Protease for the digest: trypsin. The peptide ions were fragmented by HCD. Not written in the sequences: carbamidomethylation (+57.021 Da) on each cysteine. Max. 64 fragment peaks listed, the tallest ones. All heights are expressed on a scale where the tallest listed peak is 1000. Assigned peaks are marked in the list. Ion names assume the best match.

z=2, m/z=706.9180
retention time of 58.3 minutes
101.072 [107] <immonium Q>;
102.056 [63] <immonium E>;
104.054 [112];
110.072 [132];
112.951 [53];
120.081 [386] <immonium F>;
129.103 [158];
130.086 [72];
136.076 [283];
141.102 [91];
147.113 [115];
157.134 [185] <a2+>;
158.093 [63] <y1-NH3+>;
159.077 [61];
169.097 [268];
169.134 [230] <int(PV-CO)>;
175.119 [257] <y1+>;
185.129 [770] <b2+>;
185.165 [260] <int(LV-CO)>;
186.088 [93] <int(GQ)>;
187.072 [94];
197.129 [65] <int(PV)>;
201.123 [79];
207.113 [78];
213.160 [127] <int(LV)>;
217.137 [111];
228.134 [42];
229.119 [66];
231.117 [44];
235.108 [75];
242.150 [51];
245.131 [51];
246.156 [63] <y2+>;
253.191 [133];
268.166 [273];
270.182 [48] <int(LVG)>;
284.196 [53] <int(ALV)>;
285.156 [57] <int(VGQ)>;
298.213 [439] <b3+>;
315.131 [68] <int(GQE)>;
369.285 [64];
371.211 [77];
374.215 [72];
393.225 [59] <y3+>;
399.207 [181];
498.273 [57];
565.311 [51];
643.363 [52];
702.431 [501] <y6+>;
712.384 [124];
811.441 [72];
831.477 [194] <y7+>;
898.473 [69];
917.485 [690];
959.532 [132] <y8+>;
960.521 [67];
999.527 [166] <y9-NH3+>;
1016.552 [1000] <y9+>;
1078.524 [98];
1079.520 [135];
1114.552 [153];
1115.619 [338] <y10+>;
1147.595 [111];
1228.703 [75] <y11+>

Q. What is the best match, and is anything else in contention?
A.
1. IALVGQEPVLFAR - 99%

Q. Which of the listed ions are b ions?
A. b2 and b3.